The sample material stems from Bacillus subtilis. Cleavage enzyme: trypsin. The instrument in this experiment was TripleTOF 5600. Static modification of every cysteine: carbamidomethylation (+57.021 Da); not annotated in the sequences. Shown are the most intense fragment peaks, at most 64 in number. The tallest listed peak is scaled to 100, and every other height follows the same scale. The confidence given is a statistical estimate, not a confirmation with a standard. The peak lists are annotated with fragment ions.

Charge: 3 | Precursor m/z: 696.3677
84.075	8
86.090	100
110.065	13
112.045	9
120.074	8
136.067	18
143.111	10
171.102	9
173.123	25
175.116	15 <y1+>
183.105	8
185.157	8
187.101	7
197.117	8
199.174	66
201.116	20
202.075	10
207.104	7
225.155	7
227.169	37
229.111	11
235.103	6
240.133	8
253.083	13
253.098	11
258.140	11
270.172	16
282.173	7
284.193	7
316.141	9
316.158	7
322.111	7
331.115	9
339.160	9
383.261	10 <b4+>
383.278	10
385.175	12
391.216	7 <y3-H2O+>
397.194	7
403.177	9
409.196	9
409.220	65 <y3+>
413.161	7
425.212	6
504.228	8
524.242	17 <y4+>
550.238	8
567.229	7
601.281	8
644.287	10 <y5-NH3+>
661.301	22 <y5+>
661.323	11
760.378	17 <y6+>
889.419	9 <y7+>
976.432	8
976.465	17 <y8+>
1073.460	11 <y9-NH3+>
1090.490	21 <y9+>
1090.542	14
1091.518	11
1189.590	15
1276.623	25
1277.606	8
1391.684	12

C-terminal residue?
Arginine (R).

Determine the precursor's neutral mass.
The calculation (m/z − 1.00728) × 3 returns 2086.081 Da.

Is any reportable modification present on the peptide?
None to report.

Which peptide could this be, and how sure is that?
IIVGISLDSVNSEVHDSFR (prob. 0.99)

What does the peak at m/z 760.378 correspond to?
Peak at m/z 760.378, assigned y6+: the last 6 residues (VHDSFR), charge 1+.

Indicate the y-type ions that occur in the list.
y1, y3, y4, y5, y6, y7, y8 and y9.

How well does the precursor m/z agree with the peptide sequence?
Compared with the calculated m/z (696.3638), the error amounts to +5.6 ppm.